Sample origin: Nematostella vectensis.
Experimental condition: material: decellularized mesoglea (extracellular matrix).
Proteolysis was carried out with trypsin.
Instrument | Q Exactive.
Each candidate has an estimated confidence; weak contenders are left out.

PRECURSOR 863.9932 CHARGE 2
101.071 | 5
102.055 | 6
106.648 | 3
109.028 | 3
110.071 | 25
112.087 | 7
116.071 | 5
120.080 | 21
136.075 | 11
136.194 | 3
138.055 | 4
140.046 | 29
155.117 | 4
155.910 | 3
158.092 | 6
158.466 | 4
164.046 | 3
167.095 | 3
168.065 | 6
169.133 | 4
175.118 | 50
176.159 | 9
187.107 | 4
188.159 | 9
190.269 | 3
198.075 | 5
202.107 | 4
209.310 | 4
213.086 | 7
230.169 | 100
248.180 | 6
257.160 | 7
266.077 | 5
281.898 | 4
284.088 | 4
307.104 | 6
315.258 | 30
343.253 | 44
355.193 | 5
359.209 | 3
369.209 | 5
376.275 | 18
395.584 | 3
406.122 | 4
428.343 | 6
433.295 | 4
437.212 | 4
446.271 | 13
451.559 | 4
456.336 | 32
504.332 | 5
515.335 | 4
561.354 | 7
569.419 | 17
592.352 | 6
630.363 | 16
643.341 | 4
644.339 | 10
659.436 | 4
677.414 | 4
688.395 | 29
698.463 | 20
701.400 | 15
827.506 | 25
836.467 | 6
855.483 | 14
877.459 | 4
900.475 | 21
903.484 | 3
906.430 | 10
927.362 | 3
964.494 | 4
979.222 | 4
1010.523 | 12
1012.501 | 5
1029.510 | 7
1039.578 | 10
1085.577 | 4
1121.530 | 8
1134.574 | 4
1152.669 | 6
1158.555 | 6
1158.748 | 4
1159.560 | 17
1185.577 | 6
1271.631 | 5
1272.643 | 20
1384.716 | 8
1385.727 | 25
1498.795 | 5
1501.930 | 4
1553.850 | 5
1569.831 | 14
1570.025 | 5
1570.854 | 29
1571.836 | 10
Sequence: (+229.16)-ILLEEPDLETAVR [almost certain, 99%]
PTMs: a TMT 6/10/11-plex tag on the N-terminus; Chemical formula: C74[13C]4H132N17[15N]O25; Theoretical neutral mass: 1725.9716 Da; Backbone bonds with an ion: 9 of 12; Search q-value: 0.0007; From protein: Intraflagellar transport protein 140 homolog (NEMVEDRAFT_v1g122551, A7SLF0); Organism: Nematostella vectensis; Precursor neutral mass: 1725.972 Da; Order not shown by the fragments: P6-D7, T10-V12
Matched peaks:
y1: 175.118
y4: 446.271
y6: 688.395
y8: 900.475
y9: 1029.510
y10: 1158.555
y11: 1271.631
y12: 1384.716
b1: 343.253
b2: 456.336
b3: 569.419
b4: 698.463
b5: 827.506
b7: 1039.578
b8: 1152.669
y1-NH3: 158.092
y2-NH3: 257.160
y9-NH3: 1012.501
a1: 315.258
a2: 428.343
parent-NH3^2: 855.483
imm E: 102.055
imm R-NH3: 112.087
whole tag: 230.169